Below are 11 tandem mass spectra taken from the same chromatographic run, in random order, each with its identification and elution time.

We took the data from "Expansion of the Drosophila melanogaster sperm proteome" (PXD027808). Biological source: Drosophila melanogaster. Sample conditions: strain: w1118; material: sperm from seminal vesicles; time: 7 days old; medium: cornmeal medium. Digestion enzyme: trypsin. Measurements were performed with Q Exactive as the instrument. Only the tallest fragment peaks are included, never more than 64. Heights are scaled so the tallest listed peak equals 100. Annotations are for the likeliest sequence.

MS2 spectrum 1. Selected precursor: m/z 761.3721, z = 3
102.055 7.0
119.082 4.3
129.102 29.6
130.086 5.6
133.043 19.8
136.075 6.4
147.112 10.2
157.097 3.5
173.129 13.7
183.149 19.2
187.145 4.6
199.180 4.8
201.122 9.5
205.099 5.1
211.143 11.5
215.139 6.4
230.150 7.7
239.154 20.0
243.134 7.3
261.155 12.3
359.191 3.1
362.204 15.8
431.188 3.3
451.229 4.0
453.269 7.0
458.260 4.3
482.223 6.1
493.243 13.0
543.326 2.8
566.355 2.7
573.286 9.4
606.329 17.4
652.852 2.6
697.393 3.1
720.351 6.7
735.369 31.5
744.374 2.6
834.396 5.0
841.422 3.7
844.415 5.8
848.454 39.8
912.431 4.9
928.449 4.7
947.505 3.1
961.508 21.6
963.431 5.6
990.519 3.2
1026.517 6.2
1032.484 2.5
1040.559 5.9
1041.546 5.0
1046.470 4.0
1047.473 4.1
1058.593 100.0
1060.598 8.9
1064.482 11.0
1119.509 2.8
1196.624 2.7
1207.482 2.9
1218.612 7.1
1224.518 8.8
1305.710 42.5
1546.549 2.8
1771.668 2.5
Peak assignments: {"1058.593": "y9", "848.454": "y7", "735.369": "y6", "129.102": "y1-H2O", "133.043": "C(cam) immonium", "183.149": "int. PL-CO", "606.329": "y5", "362.204": "y3", "493.243": "y4", "261.155": "y2", "211.143": "int. PL", "1064.482": "b9", "147.112": "y1", "573.286": "b5", "1224.518": "b10", "230.150": "b2", "243.134": "int. LE", "1218.612": "y10", "102.055": "E immonium", "453.269": "int. PLLE", "720.351": "b6", "215.139": "int. LE-CO", "482.223": "b8²⁺", "963.431": "b8", "130.086": "y1-NH3", "834.396": "b7", "458.260": "b4", "1047.473": "b9-NH3", "1046.470": "b9-H2O", "697.393": "int. PLLELM", "1207.482": "b10-NH3", "566.355": "int. PLLEL"}
What it could be: {"TKIDDFNETC[Carbamidomethyl]PLLELMTNK": 0.99}
Eluted at 84.5 min

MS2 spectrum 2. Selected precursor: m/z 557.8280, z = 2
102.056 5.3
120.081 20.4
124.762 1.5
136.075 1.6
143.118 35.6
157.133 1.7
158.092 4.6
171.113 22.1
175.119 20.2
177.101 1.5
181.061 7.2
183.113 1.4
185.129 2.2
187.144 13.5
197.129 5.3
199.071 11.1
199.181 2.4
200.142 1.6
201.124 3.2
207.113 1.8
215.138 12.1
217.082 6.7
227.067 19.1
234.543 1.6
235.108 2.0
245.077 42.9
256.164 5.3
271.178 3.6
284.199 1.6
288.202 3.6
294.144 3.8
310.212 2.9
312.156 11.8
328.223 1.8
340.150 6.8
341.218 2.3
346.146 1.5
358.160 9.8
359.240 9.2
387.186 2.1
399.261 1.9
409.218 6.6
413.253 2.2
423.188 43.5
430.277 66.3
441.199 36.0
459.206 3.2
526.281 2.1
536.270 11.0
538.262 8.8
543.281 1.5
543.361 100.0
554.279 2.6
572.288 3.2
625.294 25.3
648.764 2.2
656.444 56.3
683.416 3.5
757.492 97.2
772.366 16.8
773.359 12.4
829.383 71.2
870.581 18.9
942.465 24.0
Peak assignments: {"543.361": "y5", "757.492": "y7", "430.277": "y4", "656.444": "y6", "245.077": "b2", "441.199": "b4-H2O", "175.119": "y1", "227.067": "b2-H2O", "870.581": "y8", "187.144": "int. IT-CO", "215.138": "int. IT", "358.160": "b3", "359.240": "y3", "340.150": "b3-H2O", "217.082": "a2", "197.129": "int. IT-H2O", "102.056": "a1", "256.164": "int. IAA", "158.092": "y1-NH3", "271.178": "y2-NH3", "288.202": "y2", "459.206": "b4", "572.288": "b5", "310.212": "int. ITL-H2O", "554.279": "b5-H2O", "413.253": "y4-NH3", "185.129": "int. IA", "399.261": "int. TLIA", "328.223": "int. ITL", "157.133": "int. IA-CO"}
What it could be: {"EDITLIAALR": 0.99}
Apparently also in the isolation window: GILGFSESFR, 2+, precursor 556.79. Ions: b2 171.113, b3 284.199, b4 341.218, y3 409.218, y4 538.262, y5 625.294, y6 772.366, y7 829.383, y8 942.465
Eluted at 73.8 min

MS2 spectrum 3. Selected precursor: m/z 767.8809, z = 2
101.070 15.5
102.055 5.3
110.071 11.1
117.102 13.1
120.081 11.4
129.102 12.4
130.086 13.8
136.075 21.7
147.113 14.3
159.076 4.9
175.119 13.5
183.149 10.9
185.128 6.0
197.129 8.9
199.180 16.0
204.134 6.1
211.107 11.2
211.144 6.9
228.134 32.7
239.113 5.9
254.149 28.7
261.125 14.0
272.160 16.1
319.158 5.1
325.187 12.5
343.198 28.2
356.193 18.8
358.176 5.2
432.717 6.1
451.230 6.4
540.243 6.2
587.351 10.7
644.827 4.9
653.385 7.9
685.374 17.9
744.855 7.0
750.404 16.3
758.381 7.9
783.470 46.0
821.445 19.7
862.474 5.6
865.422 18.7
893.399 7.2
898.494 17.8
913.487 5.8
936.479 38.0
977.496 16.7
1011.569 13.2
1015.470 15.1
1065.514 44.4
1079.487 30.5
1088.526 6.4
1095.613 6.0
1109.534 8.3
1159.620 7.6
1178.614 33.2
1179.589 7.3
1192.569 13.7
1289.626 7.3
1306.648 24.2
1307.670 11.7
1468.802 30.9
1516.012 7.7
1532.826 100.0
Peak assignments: {"1079.487": "y9", "254.149": "b3-H2O", "343.198": "b4", "272.160": "b3", "147.113": "y1", "130.086": "y1-NH3", "1192.569": "y10", "325.187": "b4-H2O", "129.102": "y1-H2O", "893.399": "y8", "540.243": "y9²⁺", "204.134": "y2", "102.055": "E immonium", "159.076": "b2"}
What it could be: {"GTLAIWAM[Oxidation]DNIEGK": 0.99}
Eluted at 70.8 min

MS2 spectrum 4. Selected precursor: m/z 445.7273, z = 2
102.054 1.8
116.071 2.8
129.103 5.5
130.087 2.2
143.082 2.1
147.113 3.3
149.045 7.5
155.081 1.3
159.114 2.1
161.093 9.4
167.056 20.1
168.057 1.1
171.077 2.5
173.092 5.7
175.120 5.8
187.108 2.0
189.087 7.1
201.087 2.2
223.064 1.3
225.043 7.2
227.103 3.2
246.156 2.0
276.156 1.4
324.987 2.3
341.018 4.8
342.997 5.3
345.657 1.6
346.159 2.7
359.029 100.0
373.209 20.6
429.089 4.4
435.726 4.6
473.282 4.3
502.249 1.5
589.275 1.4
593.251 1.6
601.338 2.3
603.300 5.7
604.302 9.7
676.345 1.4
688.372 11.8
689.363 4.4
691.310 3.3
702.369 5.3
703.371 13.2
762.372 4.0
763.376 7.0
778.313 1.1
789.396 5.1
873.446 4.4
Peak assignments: {"373.209": "y3", "161.093": "a2", "189.087": "b2", "603.300": "y5", "129.103": "y1-H2O", "702.369": "y6", "789.396": "y7", "147.113": "y1", "171.077": "b2-H2O", "130.087": "y1-NH3", "102.054": "E immonium", "502.249": "y4", "276.156": "y2"}
What it could be: {"TSVTEPEK": 0.99}
Eluted at 23.6 min

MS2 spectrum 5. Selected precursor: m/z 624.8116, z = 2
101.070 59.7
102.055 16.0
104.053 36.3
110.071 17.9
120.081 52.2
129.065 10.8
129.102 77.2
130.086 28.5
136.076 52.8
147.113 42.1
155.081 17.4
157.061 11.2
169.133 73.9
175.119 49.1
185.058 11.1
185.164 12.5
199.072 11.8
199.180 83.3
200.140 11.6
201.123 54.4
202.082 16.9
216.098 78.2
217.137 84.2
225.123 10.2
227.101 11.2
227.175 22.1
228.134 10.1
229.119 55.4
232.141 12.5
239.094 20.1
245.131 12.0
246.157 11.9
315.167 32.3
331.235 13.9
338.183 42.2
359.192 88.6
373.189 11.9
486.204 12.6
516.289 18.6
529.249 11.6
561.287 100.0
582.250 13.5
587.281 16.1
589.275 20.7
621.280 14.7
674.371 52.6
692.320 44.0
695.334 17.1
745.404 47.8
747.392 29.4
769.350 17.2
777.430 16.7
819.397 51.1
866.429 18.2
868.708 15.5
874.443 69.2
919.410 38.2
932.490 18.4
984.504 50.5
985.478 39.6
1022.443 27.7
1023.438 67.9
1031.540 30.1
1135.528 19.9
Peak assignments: {"359.192": "y3", "199.180": "a2", "129.102": "y1-H2O", "120.081": "F immonium", "692.320": "y6", "147.113": "y1", "130.086": "y1-NH3", "1022.443": "y9", "227.175": "b2", "1135.528": "y10", "102.055": "E immonium", "621.280": "y5"}
What it could be: {"ILSNEAFDPDK": 0.99}
Eluted at 52.5 min

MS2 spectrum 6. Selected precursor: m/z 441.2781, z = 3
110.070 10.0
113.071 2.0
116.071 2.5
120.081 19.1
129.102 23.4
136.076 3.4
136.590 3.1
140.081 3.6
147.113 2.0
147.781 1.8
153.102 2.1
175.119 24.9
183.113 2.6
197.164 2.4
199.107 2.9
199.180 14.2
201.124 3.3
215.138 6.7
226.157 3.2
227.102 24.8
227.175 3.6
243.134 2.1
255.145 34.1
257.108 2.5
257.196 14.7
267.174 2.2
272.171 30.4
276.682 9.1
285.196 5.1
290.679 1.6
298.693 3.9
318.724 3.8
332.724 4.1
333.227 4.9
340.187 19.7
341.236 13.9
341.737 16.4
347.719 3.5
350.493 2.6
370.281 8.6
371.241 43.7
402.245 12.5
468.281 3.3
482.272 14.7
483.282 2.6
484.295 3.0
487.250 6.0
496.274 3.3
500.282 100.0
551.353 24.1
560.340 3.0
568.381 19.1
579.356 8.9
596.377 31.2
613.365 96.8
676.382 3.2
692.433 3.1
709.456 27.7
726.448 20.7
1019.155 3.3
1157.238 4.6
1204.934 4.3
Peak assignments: {"500.282": "y4", "613.365": "y5", "371.241": "y3", "255.145": "y2-NH3", "596.377": "b5", "272.171": "y2", "709.456": "b6", "175.119": "y1", "227.102": "int. PE", "129.102": "b2²⁺", "726.448": "y6", "340.187": "int. PEI", "568.381": "a5", "482.272": "y4-H2O", "257.196": "b2", "199.180": "int. IL-CO", "579.356": "b5-NH3", "215.138": "int. EI-CO", "298.693": "b5²⁺", "227.175": "int. IL", "468.281": "int. KPEI", "692.433": "b6-NH3", "136.590": "y2²⁺", "199.107": "int. PE-CO", "243.134": "int. EI"}
What it could be: {"KKPEILIEVPR": 0.99}
Eluted at 57.2 min

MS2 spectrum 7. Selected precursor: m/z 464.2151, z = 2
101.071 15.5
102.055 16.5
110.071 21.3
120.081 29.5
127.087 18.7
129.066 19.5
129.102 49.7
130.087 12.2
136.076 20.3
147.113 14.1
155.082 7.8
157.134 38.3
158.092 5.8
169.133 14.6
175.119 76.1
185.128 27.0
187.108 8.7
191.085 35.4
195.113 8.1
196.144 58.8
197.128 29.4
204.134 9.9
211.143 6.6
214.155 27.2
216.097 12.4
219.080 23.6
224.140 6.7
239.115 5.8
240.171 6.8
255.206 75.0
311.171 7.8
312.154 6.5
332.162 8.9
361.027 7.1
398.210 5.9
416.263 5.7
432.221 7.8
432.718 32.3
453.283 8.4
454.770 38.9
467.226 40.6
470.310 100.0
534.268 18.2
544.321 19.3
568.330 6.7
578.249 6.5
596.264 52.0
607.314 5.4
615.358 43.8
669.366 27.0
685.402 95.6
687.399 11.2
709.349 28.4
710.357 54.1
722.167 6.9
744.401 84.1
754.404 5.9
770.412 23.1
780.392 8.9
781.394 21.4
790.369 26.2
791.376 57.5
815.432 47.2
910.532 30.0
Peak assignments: {"175.119": "y1", "596.264": "y4", "467.226": "y3", "191.085": "a2", "709.349": "y5", "219.080": "b2", "136.076": "Y immonium", "102.055": "E immonium", "332.162": "b3", "780.392": "y6", "155.082": "b2-CH4SO", "432.221": "p-CH4SO²⁺", "578.249": "y4-H2O", "158.092": "y1-NH3"}
What it could be: {"M[Oxidation]AIEYER": 0.99}
Apparently also in the isolation window: LAEAQQLR, 2+, precursor 464.76. Ions: b2 185.128, y3 416.263, y4 544.321, y5 615.358, y6 744.401, y7 815.432
Eluted at 34.4 min

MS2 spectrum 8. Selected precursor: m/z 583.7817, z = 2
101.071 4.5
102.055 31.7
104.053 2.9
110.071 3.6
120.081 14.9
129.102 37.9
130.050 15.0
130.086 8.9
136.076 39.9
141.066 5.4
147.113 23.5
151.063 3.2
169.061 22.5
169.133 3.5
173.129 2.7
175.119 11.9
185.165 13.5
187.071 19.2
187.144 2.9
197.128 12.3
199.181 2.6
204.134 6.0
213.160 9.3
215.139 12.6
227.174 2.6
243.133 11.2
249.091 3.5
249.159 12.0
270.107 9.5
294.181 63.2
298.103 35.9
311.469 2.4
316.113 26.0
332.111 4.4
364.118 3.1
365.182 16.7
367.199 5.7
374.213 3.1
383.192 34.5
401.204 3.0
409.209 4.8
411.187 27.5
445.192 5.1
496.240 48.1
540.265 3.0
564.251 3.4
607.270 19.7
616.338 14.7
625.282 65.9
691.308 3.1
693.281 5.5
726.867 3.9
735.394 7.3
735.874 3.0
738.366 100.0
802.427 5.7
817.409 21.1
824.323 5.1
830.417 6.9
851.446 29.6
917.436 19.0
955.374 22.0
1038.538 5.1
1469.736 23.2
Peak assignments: {"738.366": "y6", "625.282": "y5", "294.181": "y2", "496.240": "y4", "129.102": "y1-H2O", "298.103": "b3-H2O", "102.055": "a1", "851.446": "y7", "411.187": "b4-H2O", "316.113": "b3", "147.113": "y1", "169.061": "b2-H2O", "607.270": "y5-H2O", "187.071": "b2", "120.081": "F immonium", "215.139": "int. EI-CO", "243.133": "int. EI", "130.086": "y1-NH3", "445.192": "int. LESD", "409.209": "y3", "332.111": "int. ESD", "199.181": "int. IL-CO", "227.174": "int. IL"}
What it could be: {"EGEILESDFK": 0.99}
Eluted at 56.8 min

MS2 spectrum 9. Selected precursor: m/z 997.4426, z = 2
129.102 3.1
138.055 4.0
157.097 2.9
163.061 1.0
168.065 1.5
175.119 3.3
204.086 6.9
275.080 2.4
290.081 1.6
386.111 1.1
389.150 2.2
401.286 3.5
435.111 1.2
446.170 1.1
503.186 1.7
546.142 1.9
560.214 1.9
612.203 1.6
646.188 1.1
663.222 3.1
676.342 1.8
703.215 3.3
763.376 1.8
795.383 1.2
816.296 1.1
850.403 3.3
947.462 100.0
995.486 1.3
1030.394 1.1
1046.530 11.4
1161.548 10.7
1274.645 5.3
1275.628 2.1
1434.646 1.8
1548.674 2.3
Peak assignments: {"947.462": "y8", "1046.530": "y9", "1161.548": "y10", "1274.645": "y11", "401.286": "y3", "175.119": "y1", "850.403": "y7", "703.215": "b6-NH3", "129.102": "a2", "157.097": "b2", "275.080": "int. C[Carbamidomethyl]N", "389.150": "int. VEC[Carbamidomethyl]", "560.214": "b5", "676.342": "y5", "763.376": "y6", "290.081": "int. EC[Carbamidomethyl]", "435.111": "int. C[Carbamidomethyl]NC[Carbamidomethyl]", "446.170": "b4", "816.296": "b7-NH3", "1030.394": "b9-NH3"}
What it could be: {"GVEC[Carbamidomethyl]NC[Carbamidomethyl]LDVPSSC[Carbamidomethyl]DLIR": 0.99}
Eluted at 64.9 min

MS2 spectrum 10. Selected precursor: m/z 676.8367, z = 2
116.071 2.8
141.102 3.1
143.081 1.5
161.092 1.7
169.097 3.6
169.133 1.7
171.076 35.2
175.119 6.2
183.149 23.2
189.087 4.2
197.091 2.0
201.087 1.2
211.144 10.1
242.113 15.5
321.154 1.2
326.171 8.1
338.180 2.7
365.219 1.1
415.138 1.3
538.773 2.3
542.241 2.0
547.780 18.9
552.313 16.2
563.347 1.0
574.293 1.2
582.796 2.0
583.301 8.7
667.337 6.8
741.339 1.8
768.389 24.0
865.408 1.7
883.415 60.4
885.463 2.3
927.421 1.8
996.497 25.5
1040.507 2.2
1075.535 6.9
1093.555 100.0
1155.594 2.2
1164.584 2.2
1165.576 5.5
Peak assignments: {"1093.555": "y9", "883.415": "y7", "171.076": "b2-H2O", "996.497": "y8", "768.389": "y6", "183.149": "int. PL-CO", "552.313": "y4", "242.113": "b3-H2O", "211.144": "int. PL", "326.171": "int. PLD", "1075.535": "y9-H2O", "667.337": "y5", "175.119": "y1", "189.087": "b2", "169.097": "int. AP", "141.102": "int. AP-CO", "338.180": "y2", "538.773": "y9-NH3²⁺", "1164.584": "y10", "582.796": "y10²⁺", "542.241": "int. PLDTD", "865.408": "y7-H2O", "161.092": "a2", "574.293": "y10-NH3²⁺", "321.154": "y2-NH3"}
What it could be: {"STAPLDTDTIYR": 0.99}
Eluted at 53.5 min

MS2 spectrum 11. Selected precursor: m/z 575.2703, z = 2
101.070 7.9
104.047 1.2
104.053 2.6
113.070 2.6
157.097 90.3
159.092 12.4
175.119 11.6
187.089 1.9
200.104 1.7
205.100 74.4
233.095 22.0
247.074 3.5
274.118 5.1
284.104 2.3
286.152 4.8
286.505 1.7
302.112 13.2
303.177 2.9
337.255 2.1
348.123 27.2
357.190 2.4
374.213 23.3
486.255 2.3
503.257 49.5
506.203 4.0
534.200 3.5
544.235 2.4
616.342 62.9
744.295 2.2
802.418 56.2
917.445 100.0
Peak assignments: {"917.445": "y7", "205.100": "a2", "616.342": "y5", "802.418": "y6", "503.257": "y4", "348.123": "b3", "374.213": "y3", "233.095": "b2", "302.112": "int. DW", "159.092": "W immonium", "175.119": "y1", "101.070": "Q immonium", "274.118": "int. DW-CO", "286.152": "y2-NH3", "506.203": "a4", "247.074": "int. MD", "534.200": "b4", "303.177": "y2", "104.053": "M immonium", "357.190": "y3-NH3", "200.104": "int. AQ"}
What it could be: {"TMDWIEAQR": 0.99}
Eluted at 59.1 min